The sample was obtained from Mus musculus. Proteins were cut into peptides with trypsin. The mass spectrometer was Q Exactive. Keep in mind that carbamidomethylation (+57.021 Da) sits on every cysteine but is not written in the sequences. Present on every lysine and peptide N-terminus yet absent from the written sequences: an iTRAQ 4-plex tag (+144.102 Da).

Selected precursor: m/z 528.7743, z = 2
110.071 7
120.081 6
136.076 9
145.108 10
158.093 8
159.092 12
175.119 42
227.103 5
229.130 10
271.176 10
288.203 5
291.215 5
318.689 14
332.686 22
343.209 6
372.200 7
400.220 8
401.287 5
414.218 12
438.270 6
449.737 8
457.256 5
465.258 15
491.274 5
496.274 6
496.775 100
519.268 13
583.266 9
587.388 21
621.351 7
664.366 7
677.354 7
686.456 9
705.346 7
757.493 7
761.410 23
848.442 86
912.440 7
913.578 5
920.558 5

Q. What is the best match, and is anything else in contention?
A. SGM[Oxidation]FWLR, probability 99%

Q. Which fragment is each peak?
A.
m/z 120.081: imm. F
m/z 145.108: tag ion
m/z 158.093: y1-NH3
m/z 159.092: imm. W
m/z 175.119: y1
m/z 271.176: y2-NH3
m/z 288.203: y2
m/z 372.200: b3-CH4SO
m/z 457.256: y3-NH3
m/z 496.775: parent-CH4SO++
m/z 519.268: b4-CH4SO
m/z 583.266: b4
m/z 621.351: y4
m/z 705.346: b5-CH4SO
m/z 761.410: y6-CH4SO